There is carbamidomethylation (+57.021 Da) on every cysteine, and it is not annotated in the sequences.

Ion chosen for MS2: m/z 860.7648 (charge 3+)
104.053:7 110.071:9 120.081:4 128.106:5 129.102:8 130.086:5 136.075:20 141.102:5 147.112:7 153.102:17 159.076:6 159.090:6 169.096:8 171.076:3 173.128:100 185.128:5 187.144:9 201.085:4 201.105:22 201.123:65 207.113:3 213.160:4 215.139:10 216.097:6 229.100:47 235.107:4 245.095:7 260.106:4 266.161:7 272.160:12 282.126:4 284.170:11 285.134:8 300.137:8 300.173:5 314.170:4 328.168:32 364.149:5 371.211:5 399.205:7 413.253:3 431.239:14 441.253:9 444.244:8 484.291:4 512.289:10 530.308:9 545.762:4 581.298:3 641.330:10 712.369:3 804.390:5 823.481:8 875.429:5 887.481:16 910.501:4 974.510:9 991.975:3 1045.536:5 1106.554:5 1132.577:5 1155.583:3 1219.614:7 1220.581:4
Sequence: SIAPMVLAEYANTSSASPM[Oxidation]IVFHK, 99%
Modified residues: oxidation on M19
Chemical formula: C115H182N28O35S2
Monoisotopic mass: 2579.2764 Da
Error: -1.5 ppm
Bonds covered: 12 of 23
Stretches of unproven order: S1-I2, M5-T13, P18-I20
Interpreted peaks:
173.128 a2
201.123 b2
229.100 int. PM
328.168 int. PMV
201.105 int. PM-28
136.075 immonium Y
887.481 y7
431.239 y3
272.160 b3
284.170 y2
512.289 int. PMVLA
641.330 int. PMVLAE
974.510 y8
530.308 y4
441.253 int. PMVL
110.071 immonium H
444.244 y7^2
169.096 int. AP
285.134 int. FH
300.137 int. APM
823.481 y7-64
129.102 y1-18
104.053 immonium M
245.095 int. PM[Oxidation]
1219.614 y11
399.205 int. APMV
266.161 y2-18
147.112 y1
159.076 int. SA
216.097 int. NT
1132.577 y10
364.149 int. AEY
185.128 int. IA
1106.554 y20^2
141.102 int. AP-28
1045.536 y9
130.086 y1-17
201.085 int. AE
120.081 immonium F
235.107 int. YA
314.170 int. LAE
213.160 int. VL
207.113 int. YA-28

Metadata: Protease used: trypsin. Fragmentation was carried out by HCD, with Q Exactive as the instrument.